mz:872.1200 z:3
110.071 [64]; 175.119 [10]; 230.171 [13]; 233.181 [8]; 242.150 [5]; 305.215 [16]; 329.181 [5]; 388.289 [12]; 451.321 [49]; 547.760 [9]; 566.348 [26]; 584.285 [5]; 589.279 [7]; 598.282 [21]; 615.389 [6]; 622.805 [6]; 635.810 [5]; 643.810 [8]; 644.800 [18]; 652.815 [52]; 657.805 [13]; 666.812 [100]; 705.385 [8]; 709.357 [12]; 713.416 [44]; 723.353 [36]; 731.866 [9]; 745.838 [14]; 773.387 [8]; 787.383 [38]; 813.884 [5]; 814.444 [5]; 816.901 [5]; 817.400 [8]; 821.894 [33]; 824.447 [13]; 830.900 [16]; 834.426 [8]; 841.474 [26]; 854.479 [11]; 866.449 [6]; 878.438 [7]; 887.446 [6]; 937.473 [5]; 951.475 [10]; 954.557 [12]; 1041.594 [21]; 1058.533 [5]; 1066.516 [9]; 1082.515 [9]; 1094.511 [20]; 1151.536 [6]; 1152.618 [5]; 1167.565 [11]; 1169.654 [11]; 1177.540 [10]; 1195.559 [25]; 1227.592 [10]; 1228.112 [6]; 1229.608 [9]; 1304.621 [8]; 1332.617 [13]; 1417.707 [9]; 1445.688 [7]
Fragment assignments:
- y1+, 451.321
- y2+, 566.348
- y3+, 713.416
- y4+, 841.474
- y5+, 954.557
- y6+, 1041.594
- y7+, 1169.654
- b3+, 705.385
- b4+, 834.426
- b6+, 1094.511
- b6++, 547.760
- b7+, 1195.559
- b7++, 598.282
- b8+, 1332.617
- b8++, 666.812
- b9+, 1445.688
- b9++, 723.353
- b10++, 787.383
- b11++, 830.900
- b12++, 887.446
- b13++, 951.475
- b15++, 1082.515
- y4-NH3+, 824.447
- y7-NH3+, 1152.618
- b4-NH3+, 817.400
- b7-H2O+, 1177.540
- b7-H2O++, 589.279
- b8-H2O++, 657.805
- b11-H2O++, 821.894
- b12-H2O++, 878.438
- a6+, 1066.516
- a7+, 1167.565
- a8+, 1304.621
- a9+, 1417.707
- parent-NH3+++, 866.449
- LQ internal, 242.150
- LQS internal, 329.181
- Imm-H, 110.071
- cleaved tag, 305.215
Peptide call: [TMTpro]-ERDEMETHLQSLQFDK[TMTpro], very strong, 98%
Formula: C100[13C]14H182N26[15N]4O37S | Matched intensity: 75% | Cleavages seen: 12 of 15 | Source protein: Golgin subfamily A member 3 (GOLGA3, Q08378) | Protein's organism: Homo sapiens | Neutral mass: 2613.338 Da

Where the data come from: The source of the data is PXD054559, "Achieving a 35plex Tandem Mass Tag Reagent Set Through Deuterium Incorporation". The sample material stems from Homo sapiens. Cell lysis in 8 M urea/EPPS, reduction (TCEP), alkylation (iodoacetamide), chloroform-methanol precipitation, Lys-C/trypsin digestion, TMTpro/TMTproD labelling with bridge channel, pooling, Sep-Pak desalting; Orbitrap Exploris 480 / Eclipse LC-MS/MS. Sample details: material: cells. The protein sample was treated with trypsin for digestion. Fragmentation by HCD.